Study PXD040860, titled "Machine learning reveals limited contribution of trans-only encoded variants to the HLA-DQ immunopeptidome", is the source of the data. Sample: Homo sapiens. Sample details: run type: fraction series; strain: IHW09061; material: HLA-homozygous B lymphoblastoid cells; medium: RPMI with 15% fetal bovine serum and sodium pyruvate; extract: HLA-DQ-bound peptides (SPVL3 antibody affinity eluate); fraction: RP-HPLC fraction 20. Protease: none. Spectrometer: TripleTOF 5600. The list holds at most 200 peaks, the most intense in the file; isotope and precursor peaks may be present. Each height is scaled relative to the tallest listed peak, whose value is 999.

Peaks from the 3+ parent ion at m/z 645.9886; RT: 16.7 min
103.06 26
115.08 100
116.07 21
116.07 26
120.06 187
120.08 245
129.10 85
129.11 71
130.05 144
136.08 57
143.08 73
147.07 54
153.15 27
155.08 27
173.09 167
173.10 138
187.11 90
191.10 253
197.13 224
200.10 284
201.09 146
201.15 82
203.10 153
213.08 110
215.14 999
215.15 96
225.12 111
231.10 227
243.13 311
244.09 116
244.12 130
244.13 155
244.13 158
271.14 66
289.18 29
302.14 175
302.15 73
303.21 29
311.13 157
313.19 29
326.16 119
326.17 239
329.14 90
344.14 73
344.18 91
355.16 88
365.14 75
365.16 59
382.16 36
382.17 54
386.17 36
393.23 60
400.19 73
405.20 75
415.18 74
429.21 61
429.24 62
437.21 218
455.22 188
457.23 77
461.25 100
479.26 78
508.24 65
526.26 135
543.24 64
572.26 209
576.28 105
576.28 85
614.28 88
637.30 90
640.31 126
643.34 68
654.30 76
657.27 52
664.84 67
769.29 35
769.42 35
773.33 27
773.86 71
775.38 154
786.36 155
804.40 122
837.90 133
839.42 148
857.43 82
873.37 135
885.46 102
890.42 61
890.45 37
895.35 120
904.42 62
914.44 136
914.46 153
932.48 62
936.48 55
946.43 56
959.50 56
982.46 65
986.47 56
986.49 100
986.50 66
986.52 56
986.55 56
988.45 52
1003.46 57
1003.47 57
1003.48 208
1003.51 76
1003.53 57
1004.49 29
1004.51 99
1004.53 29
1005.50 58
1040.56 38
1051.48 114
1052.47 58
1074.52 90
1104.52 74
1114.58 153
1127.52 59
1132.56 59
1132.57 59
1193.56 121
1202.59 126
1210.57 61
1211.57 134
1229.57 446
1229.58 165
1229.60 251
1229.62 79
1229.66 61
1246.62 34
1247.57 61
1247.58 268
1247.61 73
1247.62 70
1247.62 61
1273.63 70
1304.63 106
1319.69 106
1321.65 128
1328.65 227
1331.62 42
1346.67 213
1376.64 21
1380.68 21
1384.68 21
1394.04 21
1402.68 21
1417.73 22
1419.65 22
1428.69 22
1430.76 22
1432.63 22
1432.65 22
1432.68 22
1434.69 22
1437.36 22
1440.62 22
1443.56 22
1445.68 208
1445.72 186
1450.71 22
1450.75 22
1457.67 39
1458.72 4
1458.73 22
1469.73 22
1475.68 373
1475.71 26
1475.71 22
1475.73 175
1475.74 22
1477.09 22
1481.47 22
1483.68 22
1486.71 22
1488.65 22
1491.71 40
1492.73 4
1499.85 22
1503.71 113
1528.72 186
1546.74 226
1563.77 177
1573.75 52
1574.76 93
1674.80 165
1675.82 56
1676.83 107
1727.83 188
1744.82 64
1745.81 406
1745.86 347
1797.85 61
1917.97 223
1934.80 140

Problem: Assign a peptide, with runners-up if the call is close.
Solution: ELTEAQKGFQDVEAQAAT
Confidence: high

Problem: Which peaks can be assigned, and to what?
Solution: 120.06 y1, 191.10 y2, 461.25 y5, 804.40 y8, 243.13 b2, 344.18 b3, 857.43 b8, 429.21 b8^2, 1004.51 b9, 1132.56 b10, 1247.58 b11, 1346.67 b12, 1475.68 b13, 1546.74 b14, 773.86 b14^2, 1674.80 b15, 837.90 b15^2, 1745.81 b16, 173.10 y2-H2O, 244.13 y3-H2O, 572.26 y6-H2O, 786.36 y8-H2O, 914.44 y9-H2O, 1246.62 y12-H2O, 1445.72 y14-H2O, 1574.76 y15-H2O, 1675.82 y16-H2O, 1676.83 y16-NH3, 225.12 b2-H2O, 326.17 b3-H2O, 455.22 b4-H2O, 526.26 b5-H2O, 654.30 b6-H2O, 839.42 b8-H2O, 986.49 b9-H2O, 1114.58 b10-H2O, 1229.58 b11-H2O, 1328.65 b12-H2O, 664.84 b12-H2O^2, 1457.67 b13-H2O, 1458.72 b13-NH3, 1528.72 b14-H2O, 1727.83 b16-H2O, 215.14 a2, 640.31 precursor-NH3^3, 115.08 int. AA-CO, 143.08 int. AA, 200.10 int. AQ, 201.09 int. EA, 203.10 int. TE-CO, 213.08 int. TE-H2O, 231.10 int. TE, 244.09 int. QD, 271.14 int. AQA, 302.14 int. TEA, 311.13 int. EAQ-H2O, 329.14 int. EAQ, 344.14 int. DVE, 400.19 int. EAQA, 415.18 int. DVEA, 457.23 int. EAQK, 120.08 immonium F, 1005.50 b9+i

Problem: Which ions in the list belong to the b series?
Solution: b2, b3, b8, b9, b10, b11, b12, b13, b14, b15 and b16.

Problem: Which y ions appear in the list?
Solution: y1, y2, y5 and y8.

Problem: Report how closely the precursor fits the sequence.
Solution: By calculation the m/z is 645.9813, which means an error of +11.3 ppm.

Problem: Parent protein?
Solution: Bone marrow stromal antigen 2 (BST2, Q10589), residues 73 to 90.